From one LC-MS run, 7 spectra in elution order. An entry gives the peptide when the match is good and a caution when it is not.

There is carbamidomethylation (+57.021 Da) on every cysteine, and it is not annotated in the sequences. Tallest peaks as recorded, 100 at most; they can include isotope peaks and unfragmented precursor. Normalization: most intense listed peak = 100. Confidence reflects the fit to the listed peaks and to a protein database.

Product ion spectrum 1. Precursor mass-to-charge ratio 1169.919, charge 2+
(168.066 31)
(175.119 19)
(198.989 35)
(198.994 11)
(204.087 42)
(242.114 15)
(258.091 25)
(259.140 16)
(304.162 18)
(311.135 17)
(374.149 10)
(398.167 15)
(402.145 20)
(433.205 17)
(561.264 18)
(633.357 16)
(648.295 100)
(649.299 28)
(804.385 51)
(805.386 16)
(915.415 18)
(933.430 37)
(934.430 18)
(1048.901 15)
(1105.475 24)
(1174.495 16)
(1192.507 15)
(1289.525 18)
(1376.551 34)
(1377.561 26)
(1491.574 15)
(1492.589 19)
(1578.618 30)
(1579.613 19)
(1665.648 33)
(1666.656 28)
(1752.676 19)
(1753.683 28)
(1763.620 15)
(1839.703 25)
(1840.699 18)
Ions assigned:
- 175.119: y1
- 304.162: y2
- 433.205: y3
- 561.264: y4
- 648.295: y5
- 804.385: y7
- 933.430: y8
- 1105.475: y10
- 1763.620: y16
- 242.114: b3
- 402.145: b4
- 915.415: y8-H2O
- 1174.495: y11-H3PO4
- 1289.525: y12-H3PO4
- 1376.551: y13-H3PO4
- 1491.574: y14-H3PO4
- 1578.618: y15-H3PO4
- 1665.648: y16-H3PO4
- 1752.676: y17-H3PO4
- 1839.703: y18-H3PO4
- 1048.901: y20-H3PO4++
- 374.149: a4
- 258.091: internal PC
- 649.299: y5 M+1
- 805.386: y7 M+1
- 934.430: y8 M+1
- 1377.561: y13-H3PO4 M+1
- 1492.589: y14-H3PO4 M+1
- 1579.613: y15-H3PO4 M+1
- 1666.656: y16-H3PO4 M+1
- 1753.683: y17-H3PO4 M+1
- 1840.699: y18-H3PO4 M+1
Rank 1: SGPCSSSSDSDS[Phospho]GDEGVSQEER
Certainty: possible, 55%
Also possible: SGPCSSSSDS[Phospho]DSGDEGVSQEER, possible, 40%
The doubt is over which residue is modified.
Measured neutral mass: 2337.823 Da

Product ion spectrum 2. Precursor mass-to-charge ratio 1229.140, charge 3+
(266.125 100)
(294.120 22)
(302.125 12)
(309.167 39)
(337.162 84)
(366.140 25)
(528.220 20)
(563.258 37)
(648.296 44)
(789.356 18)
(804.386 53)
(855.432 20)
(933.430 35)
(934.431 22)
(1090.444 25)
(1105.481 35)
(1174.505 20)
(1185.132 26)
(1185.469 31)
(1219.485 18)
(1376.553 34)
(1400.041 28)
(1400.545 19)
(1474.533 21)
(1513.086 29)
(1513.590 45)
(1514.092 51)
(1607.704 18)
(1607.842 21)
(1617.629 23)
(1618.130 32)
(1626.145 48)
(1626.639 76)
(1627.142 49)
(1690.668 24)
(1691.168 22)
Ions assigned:
- 648.296: y5
- 804.386: y7
- 933.430: y8
- 1105.481: y10
- 1474.533: y13
- 266.125: b3
- 337.162: b4
- 563.258: b6
- 789.356: b8
- 1090.444: b11
- 1219.485: b12
- 1174.505: y11-H3PO4
- 1376.553: y13-H3PO4
- 1400.041: y27-H3PO4++
- 1513.086: y29-H3PO4++
- 1626.145: y31-H3PO4++
- 309.167: a4
- 934.431: y8 M+1
- 1400.545: y27-H3PO4++ M+1
- 1513.590: y29-H3PO4++ M+1
- 1514.092: y29-H3PO4++ M+2
- 1626.639: y31-H3PO4++ M+1
- 1627.142: y31-H3PO4++ M+2
Rank 1: AHGAPEPEGEDEKSGPCSSSSDSDS[Phospho]GDEGVSQEER
Certainty: probable, 85%
Also possible: none in contention
Calculated mass: 3684.3915 Da; Measured neutral mass: 3684.398 Da

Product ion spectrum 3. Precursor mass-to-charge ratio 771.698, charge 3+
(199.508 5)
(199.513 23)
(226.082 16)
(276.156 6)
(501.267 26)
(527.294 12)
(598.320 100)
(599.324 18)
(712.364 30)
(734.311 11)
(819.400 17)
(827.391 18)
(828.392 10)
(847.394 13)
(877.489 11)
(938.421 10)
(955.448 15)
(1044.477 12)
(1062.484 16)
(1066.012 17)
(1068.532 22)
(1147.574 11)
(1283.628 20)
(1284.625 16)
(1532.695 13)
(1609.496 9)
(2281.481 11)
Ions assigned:
- 276.156: y2
- 501.267: y4
- 598.320: y5
- 712.364: y6
- 827.391: y7
- 955.448: y8
- 1068.532: y9
- 1283.628: y11
- 938.421: y8-NH3
- 819.400: b7-H3PO4
- 1147.574: b10-H3PO4
- 599.324: y5 M+1
- 828.392: y7 M+1
- 1284.625: y11 M+1
Rank 1: LS[Phospho]QLEEHLSQLQDNPPQEK
Certainty: confident, 98%
Also possible: none in contention
Calculated mass: 2312.0686 Da; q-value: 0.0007; Measured neutral mass: 2312.072 Da

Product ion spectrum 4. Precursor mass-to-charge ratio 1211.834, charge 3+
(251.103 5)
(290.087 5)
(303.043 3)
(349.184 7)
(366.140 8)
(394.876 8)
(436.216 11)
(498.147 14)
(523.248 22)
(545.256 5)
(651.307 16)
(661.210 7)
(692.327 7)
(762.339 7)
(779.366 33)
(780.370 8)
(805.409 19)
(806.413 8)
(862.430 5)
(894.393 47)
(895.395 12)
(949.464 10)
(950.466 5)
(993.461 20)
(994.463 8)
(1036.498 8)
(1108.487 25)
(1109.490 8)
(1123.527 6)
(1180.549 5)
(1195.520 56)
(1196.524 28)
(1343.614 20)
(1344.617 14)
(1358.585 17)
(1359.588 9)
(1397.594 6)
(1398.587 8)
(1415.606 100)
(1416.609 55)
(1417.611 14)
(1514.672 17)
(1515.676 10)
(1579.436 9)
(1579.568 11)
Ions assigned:
- 349.184: y3
- 436.216: y4
- 523.248: y5
- 651.307: y6
- 779.366: y7
- 894.393: y8
- 993.461: y9
- 1108.487: y10
- 1195.520: y11
- 1358.585: y12
- 1415.606: y13
- 1514.672: y14
- 545.256: b5
- 692.327: b6
- 805.409: b7
- 862.430: b8
- 949.464: b9
- 1036.498: b10
- 1123.527: b11
- 1180.549: b12
- 1343.614: b13
- 762.339: y7-NH3
- 1397.594: y13-H2O
- 1398.587: y13-NH3
- 251.103: internal YS
- 780.370: y7 M+1
- 806.413: b7 M+1
- 895.395: y8 M+1
- 950.466: b9 M+1
- 994.463: y9 M+1
- 1109.490: y10 M+1
- 1196.524: y11 M+1
- 1344.617: b13 M+1
- 1359.588: y12 M+1
- 1416.609: y13 M+1
- 1417.611: y13 M+2
- 1515.676: y14 M+1
Rank 1: KATEDFLGSSSGYSS[Phospho]EDDYVGYSDVDQQSSSSR
Certainty: possible, 55%
Also possible: KATEDFLGSSSGYS[Phospho]SEDDYVGYSDVDQQSSSSR, possible, 40%
The doubt is over which residue is modified.
Measured neutral mass: 3632.480 Da

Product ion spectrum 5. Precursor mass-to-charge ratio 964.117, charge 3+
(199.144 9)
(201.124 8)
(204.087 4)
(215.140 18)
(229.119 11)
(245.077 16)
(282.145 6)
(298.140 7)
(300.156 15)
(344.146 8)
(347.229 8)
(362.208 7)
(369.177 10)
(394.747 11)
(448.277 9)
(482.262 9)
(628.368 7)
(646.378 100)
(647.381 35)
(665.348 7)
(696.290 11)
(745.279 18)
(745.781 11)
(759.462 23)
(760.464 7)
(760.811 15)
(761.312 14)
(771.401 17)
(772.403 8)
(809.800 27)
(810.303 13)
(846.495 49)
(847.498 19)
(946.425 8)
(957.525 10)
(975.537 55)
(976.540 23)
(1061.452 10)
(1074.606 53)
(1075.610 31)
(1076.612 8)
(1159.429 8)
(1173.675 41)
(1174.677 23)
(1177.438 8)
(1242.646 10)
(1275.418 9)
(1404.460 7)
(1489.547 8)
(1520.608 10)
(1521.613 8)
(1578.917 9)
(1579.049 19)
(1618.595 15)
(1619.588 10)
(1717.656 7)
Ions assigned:
- 347.229: y3
- 448.277: y4
- 646.378: y6
- 759.462: y7
- 846.495: y8
- 975.537: y9
- 1074.606: y10
- 1173.675: y11
- 215.140: b2
- 362.208: b3
- 1159.429: b9
- 1489.547: b12
- 745.279: b12++
- 1618.595: b13
- 809.800: b13++
- 1717.656: b14
- 628.368: y6-H2O
- 957.525: y9-H2O
- 946.425: b8-H3PO4
- 1061.452: b9-H3PO4
- 696.290: b12-H3PO4++
- 1520.608: b13-H3PO4
- 760.811: b13-H3PO4++
- 199.144: internal VV
- 201.124: internal SL
- 229.119: internal EV
- 245.077: internal ED
- 282.145: internal PTT-H2O
- 300.156: internal PTT
- 344.146: internal DEV
- 647.381: y6 M+1
- 745.781: b12++ M+1
- 760.464: y7 M+1
- 761.312: b13-H3PO4++ M+1
- 810.303: b13++ M+1
- 847.498: y8 M+1
- 976.540: y9 M+1
- 1075.610: y10 M+1
- 1076.612: y10 M+2
- 1174.677: y11 M+1
- 1521.613: b13-H3PO4 M+1
- 1619.588: b13 M+1
Rank 1: TLFEDRDS[Phospho]DSQDEVVVESLPTTSIK
Certainty: probable, 95%
Also possible: none in contention
Calculated mass: 2889.3169 Da; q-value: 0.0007; Measured neutral mass: 2889.329 Da

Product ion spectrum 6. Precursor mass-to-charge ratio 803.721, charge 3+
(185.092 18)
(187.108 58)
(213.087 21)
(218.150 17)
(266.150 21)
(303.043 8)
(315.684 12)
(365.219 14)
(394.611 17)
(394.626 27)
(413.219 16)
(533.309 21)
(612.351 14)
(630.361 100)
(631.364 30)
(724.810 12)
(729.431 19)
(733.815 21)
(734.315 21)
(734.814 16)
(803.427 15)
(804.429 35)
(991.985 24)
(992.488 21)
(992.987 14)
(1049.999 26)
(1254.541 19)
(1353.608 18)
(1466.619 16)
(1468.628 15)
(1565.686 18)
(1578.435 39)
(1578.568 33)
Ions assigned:
- 218.150: y2
- 365.219: y3
- 533.309: y5
- 630.361: y6
- 315.684: y6++
- 729.431: y7
- 991.985: y17++
- 1565.686: b13
- 187.108: a2
- 185.092: internal PD-CO
- 213.087: internal PD
- 266.150: internal PPA
- 413.219: internal PPAF
- 631.364: y6 M+1
- 992.488: y17++ M+1
- 992.987: y17++ M+2
Rank 1: DVPDGPLLREET[Phospho]YDVPPAFAK
Certainty: possible, 60%
Also possible: DVPDGPLLREETY[Phospho]DVPPAFAK, unlikely, 30%
The doubt is over which residue is modified.
Measured neutral mass: 2408.141 Da

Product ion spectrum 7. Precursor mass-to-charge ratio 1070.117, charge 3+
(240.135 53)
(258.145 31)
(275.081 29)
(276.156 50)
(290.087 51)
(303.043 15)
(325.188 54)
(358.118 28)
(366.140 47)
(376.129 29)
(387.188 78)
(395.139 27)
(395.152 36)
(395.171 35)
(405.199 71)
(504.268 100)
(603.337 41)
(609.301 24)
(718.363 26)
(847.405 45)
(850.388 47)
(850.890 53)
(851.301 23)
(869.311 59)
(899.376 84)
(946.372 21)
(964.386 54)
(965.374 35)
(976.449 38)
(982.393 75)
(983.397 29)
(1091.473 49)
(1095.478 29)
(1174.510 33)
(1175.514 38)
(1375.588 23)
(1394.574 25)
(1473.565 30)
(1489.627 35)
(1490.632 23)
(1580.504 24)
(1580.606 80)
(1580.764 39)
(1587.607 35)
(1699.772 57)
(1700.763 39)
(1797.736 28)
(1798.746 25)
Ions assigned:
- 276.156: y2
- 405.199: y3
- 504.268: y4
- 603.337: y5
- 718.363: y6
- 847.405: y7
- 976.449: y8
- 1091.473: y9
- 1473.565: y12
- 1587.607: y13
- 1797.736: y15
- 899.376: y15++
- 275.081: b2
- 376.129: b3
- 869.311: b8
- 982.393: b9
- 1095.478: b10
- 258.145: y2-H2O
- 387.188: y3-H2O
- 1174.510: y10-H3PO4
- 1375.588: y12-H3PO4
- 1489.627: y13-H3PO4
- 1699.772: y15-H3PO4
- 850.388: y15-H3PO4++
- 358.118: b3-H2O
- 851.301: b8-H2O
- 964.386: b9-H2O
- 965.374: b9-NH3
- 1394.574: b13-NH3
- 325.188: internal PIN
- 850.890: y15-H3PO4++ M+1
- 983.397: b9 M+1
- 1175.514: y10-H3PO4 M+1
- 1490.632: y13-H3PO4 M+1
- 1700.763: y15-H3PO4 M+1
- 1798.746: y15 M+1
Rank 1: CNTFSDSGILGCVPINSNT[Phospho]DEEDVVEEK
Certainty: likely, 65%
Also possible: CNTFSDSGILGCVPINS[Phospho]NTDEEDVVEEK, unlikely, 30%
The doubt is over which residue is modified.
Measured neutral mass: 3207.329 Da

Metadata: The sample comes from Homo sapiens. Cleavage enzyme: trypsin. Which instrument and fragmentation? Q Exactive HF and HCD.